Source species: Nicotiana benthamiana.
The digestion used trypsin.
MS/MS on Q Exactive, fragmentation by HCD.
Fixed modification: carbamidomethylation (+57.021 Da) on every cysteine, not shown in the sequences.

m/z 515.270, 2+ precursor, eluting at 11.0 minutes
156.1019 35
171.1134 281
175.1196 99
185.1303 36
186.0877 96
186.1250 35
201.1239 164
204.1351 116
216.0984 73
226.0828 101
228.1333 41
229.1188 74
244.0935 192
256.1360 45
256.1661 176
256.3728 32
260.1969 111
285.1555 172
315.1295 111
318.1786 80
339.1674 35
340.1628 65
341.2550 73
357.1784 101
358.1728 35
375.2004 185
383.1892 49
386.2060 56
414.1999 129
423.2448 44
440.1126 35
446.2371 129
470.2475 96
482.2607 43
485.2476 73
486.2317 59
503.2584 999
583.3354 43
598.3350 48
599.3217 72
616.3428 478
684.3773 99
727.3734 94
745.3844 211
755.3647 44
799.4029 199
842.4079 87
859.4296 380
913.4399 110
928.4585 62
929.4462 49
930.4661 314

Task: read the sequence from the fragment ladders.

Precursor m/z = 515.270, charge = 2+, neutral mass = 1028.525 Da.

Stepping through the y ions from the C-terminus, beginning from water plus a proton (19.018):
y2 204.1351: +185.1173 = possibly G + K
y3 318.1786: +114.0435 = N
y4 375.2004: +57.0218 = G
y5 446.2371: +71.0367 = A
y6 503.2584: +57.0213 = G
y7 616.3428: +113.0844 = L/I
y8 745.3844: +129.0416 = E
y9 859.4296: +114.0452 = N
y10 930.4661: +71.0365 = A
From the final y ion to the full peptide (MH+): 99.07 = V

The b series is read from the N-terminus and starts from a proton (1.007):
b2 171.1134: +170.1061 = possibly A + V, or G + L/I
b3 285.1555: +114.0421 = N
b4 414.1999: +129.0444 = E

Together the steps give VANELGAGN{185.1173}, with each open stretch written as its mass. I and L are not distinguished.

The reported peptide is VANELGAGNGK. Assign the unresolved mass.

185.1173: GK, 185.116 by calculation
Total: 1028.525 Da calculated, 1028.525 Da from the precursor.

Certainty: 0.99
Identified fragments:
171.1134,b(2)
186.0877,internal-AN
186.1250,y(2)-18
204.1351,y(2)
216.0984,internal-NE-28
226.0828,internal-NE-18
244.0935,internal-NE
285.1555,b(3)
315.1295,internal-ANE
318.1786,y(3)
339.1674,internal-NEL-18
357.1784,internal-NEL
358.1728,y(4)-17
375.2004,y(4)
386.2060,a(4)
414.1999,b(4)
446.2371,y(5)
486.2317,y(6)-17
503.2584,y(6)
599.3217,y(7)-17
616.3428,y(7)
727.3734,y(8)-18
745.3844,y(8)
842.4079,y(9)-17
859.4296,y(9)
913.4399,y(10)-17
930.4661,y(10)